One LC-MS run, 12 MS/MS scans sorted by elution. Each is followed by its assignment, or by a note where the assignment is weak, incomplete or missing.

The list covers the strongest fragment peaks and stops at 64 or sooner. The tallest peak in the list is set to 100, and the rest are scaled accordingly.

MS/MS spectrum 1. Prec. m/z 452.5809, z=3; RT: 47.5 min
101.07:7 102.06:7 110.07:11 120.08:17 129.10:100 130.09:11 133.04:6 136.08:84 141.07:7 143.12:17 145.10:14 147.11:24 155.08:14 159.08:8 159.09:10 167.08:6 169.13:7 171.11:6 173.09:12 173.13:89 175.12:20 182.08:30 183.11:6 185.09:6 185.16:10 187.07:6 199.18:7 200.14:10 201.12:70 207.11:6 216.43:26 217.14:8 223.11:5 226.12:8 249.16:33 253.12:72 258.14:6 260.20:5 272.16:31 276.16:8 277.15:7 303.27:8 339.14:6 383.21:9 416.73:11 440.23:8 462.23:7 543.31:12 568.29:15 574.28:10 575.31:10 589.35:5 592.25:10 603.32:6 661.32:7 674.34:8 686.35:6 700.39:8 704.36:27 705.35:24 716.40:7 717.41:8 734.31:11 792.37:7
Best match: REPGAGAQEVTLK
Estimated confidence: good
Formula: C57H98N18O20
Theoretical neutral mass: 1354.7205 Da
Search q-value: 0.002
Protein: Protein FAM171A1 (FAM171A1, Q5VUB5)
Cleavage: one end was not made by the enzyme
Labelled peaks:
- 147.11: y1
- 260.20: y2
- 589.35: y5
- 717.41: y6
- 440.23: b4
- 568.29: b6
- 129.10: y1-H2O
- 130.09: y1-NH3
- 700.39: y6-NH3
- 101.07: imm Q
- 102.06: imm E

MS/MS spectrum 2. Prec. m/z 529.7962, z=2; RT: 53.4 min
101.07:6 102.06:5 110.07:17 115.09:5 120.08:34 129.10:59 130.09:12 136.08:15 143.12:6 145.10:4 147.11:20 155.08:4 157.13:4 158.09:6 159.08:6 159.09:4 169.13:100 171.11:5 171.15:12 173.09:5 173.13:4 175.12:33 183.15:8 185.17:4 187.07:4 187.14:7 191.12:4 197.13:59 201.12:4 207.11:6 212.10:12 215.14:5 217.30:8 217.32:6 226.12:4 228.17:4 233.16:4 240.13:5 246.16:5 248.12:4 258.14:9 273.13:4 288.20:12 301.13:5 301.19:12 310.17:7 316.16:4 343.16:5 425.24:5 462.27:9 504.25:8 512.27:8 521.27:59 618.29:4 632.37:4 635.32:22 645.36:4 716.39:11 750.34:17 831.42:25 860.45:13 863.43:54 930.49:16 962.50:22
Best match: KVN(+0.98)GEIEIR
Estimated confidence: good
Formula: C45H79N13O16
Theoretical neutral mass: 1057.5768 Da
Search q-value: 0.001
Protein: Synapsin-3 (SYN3, O14994)
Labelled peaks:
- 175.12: y1
- 288.20: y2
- 716.39: y6
- 831.42: y7
- 930.49: y8
- 228.17: b2
- 158.09: y1-NH3
- 102.06: imm E

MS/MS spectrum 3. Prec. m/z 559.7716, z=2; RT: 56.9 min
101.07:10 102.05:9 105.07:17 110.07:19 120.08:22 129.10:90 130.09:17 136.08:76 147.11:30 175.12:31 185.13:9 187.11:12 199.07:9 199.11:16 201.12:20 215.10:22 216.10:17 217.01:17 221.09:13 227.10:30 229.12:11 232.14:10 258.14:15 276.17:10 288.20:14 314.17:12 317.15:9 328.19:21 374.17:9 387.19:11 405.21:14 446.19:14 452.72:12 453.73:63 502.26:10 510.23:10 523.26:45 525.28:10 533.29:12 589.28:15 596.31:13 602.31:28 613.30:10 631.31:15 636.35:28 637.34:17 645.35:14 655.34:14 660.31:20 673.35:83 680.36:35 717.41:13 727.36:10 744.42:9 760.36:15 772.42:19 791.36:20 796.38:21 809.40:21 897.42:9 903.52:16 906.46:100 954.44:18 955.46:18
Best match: VDLMAHM(+15.99)ASK
Estimated confidence: good
Formula: C46H79N13O15S2
Theoretical neutral mass: 1117.5260 Da
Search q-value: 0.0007
Protein: Glyceraldehyde-3-phosphate dehydrogenase (GAPDH, P04406)
Cleavage: one end was not made by the enzyme
Labelled peaks:
- 147.11: y1
- 589.28: y5
- 660.31: y6
- 791.36: y7
- 452.72: y8(2+)
- 510.23: y9(2+)
- 215.10: b2
- 328.19: b3
- 129.10: y1-H2O
- 130.09: y1-NH3
- 525.28: y5-CH4SO
- 596.31: y6-CH4SO
- 727.36: y7-CH4SO
- 187.11: a2
- 110.07: imm H

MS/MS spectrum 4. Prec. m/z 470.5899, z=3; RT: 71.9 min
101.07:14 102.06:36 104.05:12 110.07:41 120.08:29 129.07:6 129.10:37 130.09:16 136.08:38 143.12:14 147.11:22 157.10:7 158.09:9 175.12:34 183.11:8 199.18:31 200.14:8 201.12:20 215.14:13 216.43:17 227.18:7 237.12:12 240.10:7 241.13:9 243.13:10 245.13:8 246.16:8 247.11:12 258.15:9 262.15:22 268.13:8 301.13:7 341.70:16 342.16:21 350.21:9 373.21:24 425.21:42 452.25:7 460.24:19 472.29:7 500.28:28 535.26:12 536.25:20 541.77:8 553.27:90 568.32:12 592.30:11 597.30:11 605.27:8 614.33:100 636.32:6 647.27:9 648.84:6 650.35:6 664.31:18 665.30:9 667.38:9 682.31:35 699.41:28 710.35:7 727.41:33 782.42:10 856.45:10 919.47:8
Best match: ILTYHDVGLNHK
Estimated confidence: firm
Formula: C64H100N18O18
Theoretical neutral mass: 1408.7463 Da
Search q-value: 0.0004
Protein: Protein NDRG4 (NDRG4, Q9ULP0)
Cleavage: one end was not made by the enzyme
Labelled peaks:
- 147.11: y1
- 568.32: y5
- 667.38: y6
- 782.42: y7
- 919.47: y8
- 460.24: y8(2+)
- 541.77: y9(2+)
- 592.30: y10(2+)
- 648.84: y11(2+)
- 227.18: b2
- 129.10: y1-H2O
- 130.09: y1-NH3
- 650.35: y6-NH3
- 199.18: a2
- 110.07: imm H
- 136.08: imm Y

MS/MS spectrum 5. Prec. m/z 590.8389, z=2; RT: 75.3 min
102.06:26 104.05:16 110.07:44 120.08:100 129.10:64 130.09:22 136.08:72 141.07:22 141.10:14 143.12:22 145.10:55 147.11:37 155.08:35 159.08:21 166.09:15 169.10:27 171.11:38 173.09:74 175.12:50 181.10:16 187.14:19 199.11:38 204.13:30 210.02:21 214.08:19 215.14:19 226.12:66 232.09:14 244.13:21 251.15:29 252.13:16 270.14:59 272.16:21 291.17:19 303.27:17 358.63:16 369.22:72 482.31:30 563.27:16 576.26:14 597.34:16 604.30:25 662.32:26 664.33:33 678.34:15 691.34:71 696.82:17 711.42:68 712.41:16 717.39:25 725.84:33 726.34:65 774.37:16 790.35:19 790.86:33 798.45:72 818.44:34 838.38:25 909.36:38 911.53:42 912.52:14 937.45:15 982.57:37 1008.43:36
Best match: TPALSPQRPLT
Estimated confidence: good
Formula: C52H89N15O16
Theoretical neutral mass: 1179.6612 Da
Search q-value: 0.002
Protein: Synapsin-2 (SYN2, Q92777)
Cleavage: one end was not made by the enzyme
Labelled peaks:
- 711.42: y6
- 798.45: y7
- 911.53: y8
- 982.57: y9
- 199.11: b2
- 270.14: b3
- 102.06: y1-H2O
- 215.14: y2-H2O
- 597.34: y5-NH3
- 181.10: b2-H2O
- 252.13: b3-H2O
- 678.34: b7-NH3
- 171.11: a2

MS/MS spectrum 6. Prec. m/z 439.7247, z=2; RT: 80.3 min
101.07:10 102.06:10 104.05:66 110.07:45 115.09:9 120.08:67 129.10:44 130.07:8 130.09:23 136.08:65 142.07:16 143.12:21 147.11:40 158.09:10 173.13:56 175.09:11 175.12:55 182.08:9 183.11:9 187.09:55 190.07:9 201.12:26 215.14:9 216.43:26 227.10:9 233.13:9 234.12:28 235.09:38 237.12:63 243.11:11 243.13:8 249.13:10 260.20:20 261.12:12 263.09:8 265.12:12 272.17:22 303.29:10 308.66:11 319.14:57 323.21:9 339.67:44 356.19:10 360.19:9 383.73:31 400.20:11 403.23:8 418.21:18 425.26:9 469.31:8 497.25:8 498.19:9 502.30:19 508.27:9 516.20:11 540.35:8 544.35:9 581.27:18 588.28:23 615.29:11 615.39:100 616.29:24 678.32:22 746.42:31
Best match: LSPYVHY
Estimated confidence: firm
Formula: C43H59N9O11
Theoretical neutral mass: 877.4334 Da
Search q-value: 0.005
Protein: Neural cell adhesion molecule L1 (L1CAM, P32004)
Cleavage: one end was not made by the enzyme
Labelled peaks:
- 182.08: y1
- 319.14: y2
- 418.21: y3
- 581.27: y4
- 678.32: y5
- 339.67: y5(2+)
- 201.12: b2
- 400.20: y3-H2O
- 183.11: b2-H2O
- 173.13: a2
- 360.19: PYV internal
- 497.25: PYVH internal
- 110.07: imm H
- 136.08: imm Y

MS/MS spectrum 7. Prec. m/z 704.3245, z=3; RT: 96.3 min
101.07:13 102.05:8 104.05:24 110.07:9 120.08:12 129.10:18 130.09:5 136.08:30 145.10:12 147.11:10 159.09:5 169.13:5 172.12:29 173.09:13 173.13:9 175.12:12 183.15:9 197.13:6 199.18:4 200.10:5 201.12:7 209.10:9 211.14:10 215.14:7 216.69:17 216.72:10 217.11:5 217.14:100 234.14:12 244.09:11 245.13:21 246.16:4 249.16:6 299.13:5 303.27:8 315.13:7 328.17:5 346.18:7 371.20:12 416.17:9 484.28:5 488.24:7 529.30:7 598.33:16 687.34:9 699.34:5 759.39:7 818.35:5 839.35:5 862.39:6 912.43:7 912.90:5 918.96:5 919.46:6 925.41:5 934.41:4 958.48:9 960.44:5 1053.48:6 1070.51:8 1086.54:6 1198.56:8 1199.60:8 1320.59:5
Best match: MLTAQDMSYDEAR(+0.98)NLHSK
Estimated confidence: speculative
Alternative assignments: MLTAQDMSYDEARN(+0.98)LHSK, speculative
Same sequence; the site is what is uncertain.
Labelled peaks (top candidate):
- 147.11: y1
- 234.14: y2
- 371.20: y3
- 484.28: y4
- 598.33: y5
- 1070.51: y9
- 245.13: b2
- 346.18: b3
- 129.10: y1-H2O
- 130.09: y1-NH3
- 217.11: y2-NH3
- 1053.48: y9-NH3
- 839.35: y14-NH3(2+)
- 925.41: y16-NH3(2+)
- 328.17: b3-H2O
- 217.14: a2
- 145.10: TA-CO internal
- 173.09: TA internal
- 197.13: LT-H2O internal
- 200.10: AQ internal
- 215.14: LT internal
- 244.09: QD internal
- 315.13: AQD internal
- 416.17: TAQD internal
- 101.07: imm Q
- 102.05: imm E
- 104.05: imm M
- 110.07: imm H
- 136.08: imm Y

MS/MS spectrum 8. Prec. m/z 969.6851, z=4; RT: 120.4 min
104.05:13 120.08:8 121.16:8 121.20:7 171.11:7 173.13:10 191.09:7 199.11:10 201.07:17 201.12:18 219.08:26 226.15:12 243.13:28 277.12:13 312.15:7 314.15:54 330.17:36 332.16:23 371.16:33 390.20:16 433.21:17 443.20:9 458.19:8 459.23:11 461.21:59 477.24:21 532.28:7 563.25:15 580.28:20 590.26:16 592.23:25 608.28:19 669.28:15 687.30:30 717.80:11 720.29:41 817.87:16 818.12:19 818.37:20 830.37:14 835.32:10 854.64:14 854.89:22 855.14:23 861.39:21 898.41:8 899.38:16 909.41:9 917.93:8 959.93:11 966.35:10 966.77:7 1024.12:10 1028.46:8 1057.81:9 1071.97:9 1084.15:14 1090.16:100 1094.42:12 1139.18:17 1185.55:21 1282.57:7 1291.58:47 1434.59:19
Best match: MSLEFPTGDSTQPN(+0.98)GGLSHTGTPKPSGVQMDQPC(+57.02)C(+57.02)R
Estimated confidence: good
Formula: C159H251N47O58S4
Theoretical neutral mass: 3874.7019 Da
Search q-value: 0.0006
Protein: Endophilin-A1 (SH3GL2, Q99962)
Labelled peaks:
- 592.23: y4
- 720.29: y5
- 835.32: y6
- 966.35: y7
- 1094.42: y8
- 669.28: y11(2+)
- 1434.59: y12
- 717.80: y12(2+)
- 830.37: y14(2+)
- 909.41: y16(2+)
- 959.93: y17(2+)
- 1028.46: y18(2+)
- 1071.97: y19(2+)
- 1185.55: y22(2+)
- 1291.58: y24(2+)
- 861.39: y24(3+)
- 966.77: y27(3+)
- 1024.12: y29(3+)
- 1057.81: y30(3+)
- 1090.16: y31(3+)
- 1139.18: y32(3+)
- 219.08: b2
- 332.16: b3
- 461.21: b4
- 608.28: b5
- 1282.57: y24-H2O(2+)
- 201.07: b2-H2O
- 314.15: b3-H2O
- 443.20: b4-H2O
- 590.26: b5-H2O
- 191.09: a2
- 433.21: a4
- 580.28: a5
- 171.11: GL internal
- 173.13: SL-CO internal
- 199.11: PT internal
- 201.12: SL internal
- 226.15: PK internal
- 243.13: LE internal
- 277.12: EF internal
- 312.15: SLE-H2O internal
- 330.17: SLE internal
- 371.16: PTGD internal
- 390.20: LEF internal
- 458.19: PTGDS internal
- 104.05: imm M
- 120.08: imm F

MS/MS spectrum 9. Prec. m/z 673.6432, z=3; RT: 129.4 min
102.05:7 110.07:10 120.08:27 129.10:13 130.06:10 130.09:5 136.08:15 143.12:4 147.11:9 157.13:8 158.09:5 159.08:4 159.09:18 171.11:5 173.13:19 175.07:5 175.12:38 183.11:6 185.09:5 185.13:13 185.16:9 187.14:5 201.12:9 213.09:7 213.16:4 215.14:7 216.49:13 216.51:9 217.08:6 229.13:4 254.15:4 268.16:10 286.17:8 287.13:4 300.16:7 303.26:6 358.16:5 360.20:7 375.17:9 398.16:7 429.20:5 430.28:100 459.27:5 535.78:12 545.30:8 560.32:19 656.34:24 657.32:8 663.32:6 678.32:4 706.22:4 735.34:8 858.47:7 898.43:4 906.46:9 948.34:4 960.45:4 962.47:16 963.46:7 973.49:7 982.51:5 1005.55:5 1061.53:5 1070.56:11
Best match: DSSDDWEIPDGQITVGQR as its M+1 isotope
Estimated confidence: good
Formula: C84H128N24O34
Theoretical neutral mass: 2016.9025 Da
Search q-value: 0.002
Protein: Serine/threonine-protein kinase B-raf (BRAF, P15056)
Labelled peaks:
- 175.12: y1
- 360.20: y3
- 459.27: y4
- 560.32: y5
- 858.47: y8
- 973.49: y9
- 1070.56: y10
- 535.78: y10(2+)
- 948.34: b8
- 158.09: y1-NH3
- 175.07: a2
- 398.16: PDGQ internal
- 102.05: imm E
- 159.09: imm W

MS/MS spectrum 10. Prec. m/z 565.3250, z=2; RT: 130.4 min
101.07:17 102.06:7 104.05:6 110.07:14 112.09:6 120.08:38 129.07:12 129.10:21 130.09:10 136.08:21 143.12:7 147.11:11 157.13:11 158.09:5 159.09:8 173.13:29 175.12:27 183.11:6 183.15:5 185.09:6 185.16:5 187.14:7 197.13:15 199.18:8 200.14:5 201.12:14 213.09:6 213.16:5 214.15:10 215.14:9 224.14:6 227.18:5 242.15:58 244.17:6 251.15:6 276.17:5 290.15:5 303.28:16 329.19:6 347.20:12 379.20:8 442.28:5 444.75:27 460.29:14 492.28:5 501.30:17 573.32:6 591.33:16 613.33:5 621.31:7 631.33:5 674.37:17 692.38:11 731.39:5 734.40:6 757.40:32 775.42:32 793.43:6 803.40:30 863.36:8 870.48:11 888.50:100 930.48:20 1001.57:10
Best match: unknown

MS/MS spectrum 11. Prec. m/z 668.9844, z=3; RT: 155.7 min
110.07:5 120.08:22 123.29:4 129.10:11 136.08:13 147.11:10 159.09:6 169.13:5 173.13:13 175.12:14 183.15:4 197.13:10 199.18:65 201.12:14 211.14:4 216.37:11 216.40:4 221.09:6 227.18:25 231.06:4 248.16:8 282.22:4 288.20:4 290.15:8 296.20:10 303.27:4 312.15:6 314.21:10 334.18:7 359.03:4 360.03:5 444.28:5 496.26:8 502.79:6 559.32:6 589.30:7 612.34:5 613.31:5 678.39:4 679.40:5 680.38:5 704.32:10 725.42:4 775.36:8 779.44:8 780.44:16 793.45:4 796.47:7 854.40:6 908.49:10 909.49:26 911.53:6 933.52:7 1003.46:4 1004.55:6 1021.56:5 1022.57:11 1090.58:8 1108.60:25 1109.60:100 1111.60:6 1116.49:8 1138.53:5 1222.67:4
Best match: APANTLGNDFDLADALDDR as its M+1 isotope
Estimated confidence: good
Formula: C84H130N24O33
Theoretical neutral mass: 2002.9232 Da
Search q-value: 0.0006
Protein: CD99 antigen-like protein 2 (CD99L2, Q8TCZ2)
Labelled peaks:
- 175.12: y1
- 290.15: y2
- 589.30: y5
- 704.32: y6
- 775.36: y7
- 854.40: b9
- 1116.49: b11
- 120.08: imm F

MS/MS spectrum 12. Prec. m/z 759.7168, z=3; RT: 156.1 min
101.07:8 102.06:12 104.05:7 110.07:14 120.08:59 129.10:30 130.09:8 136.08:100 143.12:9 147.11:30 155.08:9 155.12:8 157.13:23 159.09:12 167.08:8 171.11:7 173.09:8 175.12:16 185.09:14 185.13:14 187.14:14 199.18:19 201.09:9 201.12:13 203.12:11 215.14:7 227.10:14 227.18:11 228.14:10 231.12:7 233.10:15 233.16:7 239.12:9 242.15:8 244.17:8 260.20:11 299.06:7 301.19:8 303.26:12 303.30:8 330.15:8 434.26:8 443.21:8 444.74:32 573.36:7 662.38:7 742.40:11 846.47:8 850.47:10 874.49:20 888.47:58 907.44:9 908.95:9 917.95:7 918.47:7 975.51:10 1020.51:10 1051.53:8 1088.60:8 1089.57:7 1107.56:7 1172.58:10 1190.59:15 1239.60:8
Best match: EMDIVVHTLSTYPELN(+0.98)SSIK
Estimated confidence: good
Formula: C100H161N23O35S
Theoretical neutral mass: 2276.1246 Da
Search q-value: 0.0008
Protein: Vacuolar protein sorting-associated protein 26B (VPS26B, Q4G0F5)
Labelled peaks:
- 147.11: y1
- 260.20: y2
- 434.26: y4
- 662.38: y6
- 888.47: y8
- 444.74: y8(2+)
- 1051.53: y9
- 1239.60: y11
- 129.10: y1-H2O
- 130.09: y1-NH3
- 907.44: b8-H2O
- 1020.51: b9-H2O
- 1107.56: b10-H2O
- 102.06: a1
- 233.10: a2
- 104.05: imm M
- 110.07: imm H
- 136.08: imm Y

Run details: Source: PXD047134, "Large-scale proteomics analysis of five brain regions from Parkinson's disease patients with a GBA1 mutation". The sample was taken from Homo sapiens. Proteolysis was carried out with trypsin. Recorded with HCD fragmentation (instrument: Q Exactive HF).